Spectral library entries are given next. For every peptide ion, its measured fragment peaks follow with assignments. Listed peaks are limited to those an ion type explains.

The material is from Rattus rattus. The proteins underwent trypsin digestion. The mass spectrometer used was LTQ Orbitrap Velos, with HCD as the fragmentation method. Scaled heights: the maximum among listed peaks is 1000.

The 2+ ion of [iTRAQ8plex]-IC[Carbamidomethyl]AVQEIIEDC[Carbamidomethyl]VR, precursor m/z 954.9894
```text
"175.119","1000" <y1>
"434.217","602" <y3>
"418.294","424" <b1>
"158.092","385" <y1-NH3>
"133.043","381" <C(cam) immonium>
"578.323","214" <b2>
"649.360","190" <b3>
"305.209","176" <tag ion>
"257.161","163" <y2-NH3>
"101.071","160" <Q immonium>
"549.245","136" <y4>
"390.299","128" <a1>
"112.087","127" <R-NH3 immonium>
```
How sure: confident, 99%

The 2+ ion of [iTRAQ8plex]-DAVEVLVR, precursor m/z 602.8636
```text
"175.119","1000" <y1>
"420.236","841" <b1>
"491.273","555" <b2>
"158.092","310" <y1-NH3>
"590.342","301" <b3>
"719.383","287" <b4>
"300.156","274" <int AVE>
"257.161","237" <y2-NH3>
"486.340","173" <y4>
"102.055","146" <E immonium>
"562.347","120" <a3>
"274.187","118" <y2>
"112.087","103" <R-NH3 immonium>
"370.245","99" <y3-NH3>
"463.279","97" <a2>
"328.187","83" <int VEV>
"785.488","80" <y7>
"399.224","77" <int AVEV>
"387.272","67" <y3>
"691.389","63" <a4>
"342.201","47" <int EVL>
```
How sure: confident, 99%

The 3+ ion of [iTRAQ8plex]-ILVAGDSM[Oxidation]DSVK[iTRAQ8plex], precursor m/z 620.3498
```text
"418.294","1000" <b1>
"531.377","872" <b2>
"451.315","682" <y1>
"630.446","396" <b3>
"305.210","195" <tag ion>
"550.383","170" <y2>
"637.415","149" <y3>
"390.299","145" <a1>
"701.483","133" <b4>
"503.383","108" <a2>
"263.069","87" <int M[Oxidation]D>
"602.451","86" <a3>
"752.442","75" <y4>
"332.091","73" <int DSM[Oxidation]-H2O>
"350.101","53" <int DSM[Oxidation]>
"235.075","48" <int SM[Oxidation]>
"873.528","47" <b6>
"129.066","45" <int AG>
"758.505","45" <b5>
"217.064","42" <int SM[Oxidation]-H2O>
"175.071","41" <int DS-CO>
"203.066","39" <int DS>
"942.556","30" <b7-H2O>
"734.429","29" <y4-H2O>
```
How sure: confident, 99%

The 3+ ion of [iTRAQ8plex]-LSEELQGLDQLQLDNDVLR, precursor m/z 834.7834
```text
"763.410","1000" <b4>
"844.453","615" <y7>
"972.512","506" <y8>
"731.368","497" <y6>
"418.293","491" <b1>
"616.342","480" <y5>
"876.495","466" <b5>
"1061.575","413" <b7>
"387.272","327" <y3>
"1004.553","322" <b6>
"175.119","308" <y1>
"634.368","278" <b3>
"244.093","260" <int DQ>
"955.488","246" <y8-NH3>
"1085.595","211" <y9>
"242.150","162" <int LQ>
"288.203","150" <y2>
"505.325","140" <b2>
"954.500","126" <y8-H2O>
"143.118","125" <int GL-CO>
"101.071","116" <Q immonium>
"414.199","113" <int QGLD>
"735.416","108" <a4>
"286.140","91" <int GLD>
"357.177","90" <y6-H2O 2+>
"502.298","90" <y4>
"171.113","84" <int GL>
"477.754","74" <y8-H2O 2+>
"848.499","71" <a5>
"214.155","64" <int LQ-CO>
"305.210","63" <tag ion>
"186.087","58" <int QG>
"345.104","57" <int DND>
"299.171","57" <int LQG>
"1174.658","56" <b8>
"487.314","55" <b2-H2O>
"1196.631","55" <y10-NH3>
"271.176","54" <y2-NH3>
"599.316","49" <y5-NH3>
"714.343","47" <y6-NH3>
"745.400","47" <b4-H2O>
"229.118","46" <int LD>
"390.298","44" <a1>
"858.481","44" <b5-H2O>
"1044.551","44" <b7-NH3>
"458.188","42" <int LDND>
"1289.686","40" <b9>
"976.560","40" <a6>
```
How sure: confident, 99%